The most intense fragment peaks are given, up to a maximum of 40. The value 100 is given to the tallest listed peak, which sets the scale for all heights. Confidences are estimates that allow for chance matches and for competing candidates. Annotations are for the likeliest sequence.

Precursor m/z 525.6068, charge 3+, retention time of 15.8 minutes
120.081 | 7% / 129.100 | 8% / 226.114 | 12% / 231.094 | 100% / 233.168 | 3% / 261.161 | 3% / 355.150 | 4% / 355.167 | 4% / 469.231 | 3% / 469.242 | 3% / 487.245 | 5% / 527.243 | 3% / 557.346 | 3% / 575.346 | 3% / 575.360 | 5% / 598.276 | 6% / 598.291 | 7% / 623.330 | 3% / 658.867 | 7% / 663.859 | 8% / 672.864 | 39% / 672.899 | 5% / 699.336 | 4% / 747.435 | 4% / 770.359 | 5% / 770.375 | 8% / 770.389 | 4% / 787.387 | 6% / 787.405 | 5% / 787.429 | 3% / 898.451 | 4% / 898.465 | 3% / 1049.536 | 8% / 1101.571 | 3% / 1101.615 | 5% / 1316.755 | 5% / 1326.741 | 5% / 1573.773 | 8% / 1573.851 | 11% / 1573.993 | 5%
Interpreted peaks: 231.094 = y2, 672.864 = b12++, 663.859 = b12-H2O++, 770.375 = b7, 120.081 = Imm-F, 598.276 = b5, 699.336 = b6, 355.167 = int PQE, 527.243 = int PQETA, 261.161 = int LF, 623.330 = b11++, 898.465 = b8, 469.242 = b4, 787.429 = y7-H2O, 233.168 = int LF-CO
Candidate: KDPQETAKLFSVPD - 0.99
PTMs: none
Elemental formula: C70H111N17O24
Theoretical neutral mass: 1573.7988 Da
Bonds covered: 7 of 13
Source protein: Major vault protein (MVP, Q14764)
Protein's organism: Homo sapiens

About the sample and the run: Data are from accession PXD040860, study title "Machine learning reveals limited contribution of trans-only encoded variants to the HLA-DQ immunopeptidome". Species sampled: Homo sapiens. Recorded for this sample: run type: fraction series; strain: IHW09060; material: HLA-homozygous B lymphoblastoid cells; medium: RPMI with 15% fetal bovine serum and sodium pyruvate; extract: HLA-DQ-bound peptides (SPVL3 antibody affinity eluate); fraction: RP-HPLC fraction 21. Was there a digestion step? No, the peptides were measured without protease treatment. The experiment used TripleTOF 5600 as its mass spectrometer.